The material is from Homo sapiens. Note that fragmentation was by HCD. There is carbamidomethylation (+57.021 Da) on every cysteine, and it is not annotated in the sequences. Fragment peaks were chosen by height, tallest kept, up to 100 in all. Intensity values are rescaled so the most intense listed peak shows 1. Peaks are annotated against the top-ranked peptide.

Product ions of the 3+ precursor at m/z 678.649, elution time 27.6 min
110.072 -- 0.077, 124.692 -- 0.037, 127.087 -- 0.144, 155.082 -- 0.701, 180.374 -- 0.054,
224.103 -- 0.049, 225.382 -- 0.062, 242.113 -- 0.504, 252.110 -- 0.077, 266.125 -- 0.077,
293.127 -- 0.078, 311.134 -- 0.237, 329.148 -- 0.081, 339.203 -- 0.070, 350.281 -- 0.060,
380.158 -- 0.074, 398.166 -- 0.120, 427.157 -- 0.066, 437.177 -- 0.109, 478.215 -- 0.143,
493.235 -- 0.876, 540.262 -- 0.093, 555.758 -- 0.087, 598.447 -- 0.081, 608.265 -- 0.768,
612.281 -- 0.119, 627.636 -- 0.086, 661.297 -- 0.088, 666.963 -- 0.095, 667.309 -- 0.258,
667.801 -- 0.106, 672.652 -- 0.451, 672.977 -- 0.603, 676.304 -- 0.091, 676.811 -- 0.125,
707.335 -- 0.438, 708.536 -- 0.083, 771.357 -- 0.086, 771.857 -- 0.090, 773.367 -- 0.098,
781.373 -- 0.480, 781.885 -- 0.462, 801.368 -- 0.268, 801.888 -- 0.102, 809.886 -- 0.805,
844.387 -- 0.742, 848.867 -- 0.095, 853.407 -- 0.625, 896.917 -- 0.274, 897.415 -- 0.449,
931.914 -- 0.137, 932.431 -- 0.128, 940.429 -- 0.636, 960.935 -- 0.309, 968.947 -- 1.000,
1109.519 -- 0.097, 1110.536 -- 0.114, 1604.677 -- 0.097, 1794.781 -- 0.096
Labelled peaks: imm H (110.07), a2 (127.09), b2 (155.08), b3-H2O (224.10), b3 (242.11), int(NH) (252.11), int(HQ) (266.13), b4-H2O (311.13), b4 (329.15), int(PLQ) (339.20), b5-H2O (398.17), y9-NH3++ (478.22), y5 (493.24), y6 (608.27), y11++ (612.28), y12-H2O++ (667.31), y12-NH3++ (667.80), p-H2O+++ (672.65), p-NH3+++ (672.98), y12++ (676.30), y12++ isotope (676.81), y7 (707.34), b15++ (771.36), b15++ isotope (771.86), y14++ (781.37), y15-NH3++ (801.37), y15++ (809.89), y8 (844.39), y16++ (853.41), y17++ (896.92), y17++ isotope (897.42), y18-NH3++ (931.91), y18++ (940.43), y19++ (968.95), y10 (1109.52)
Best candidate: PGSSSGPLQNHQHVDSSSGR
Estimated probability: 0.99
PTMs: none; Formula: C81H128N30O32; Cleavages seen: 13 of 19; Protein: AMMECR1-like protein (AMMECR1L, Q6DCA0); Neutral mass: 2032.925 Da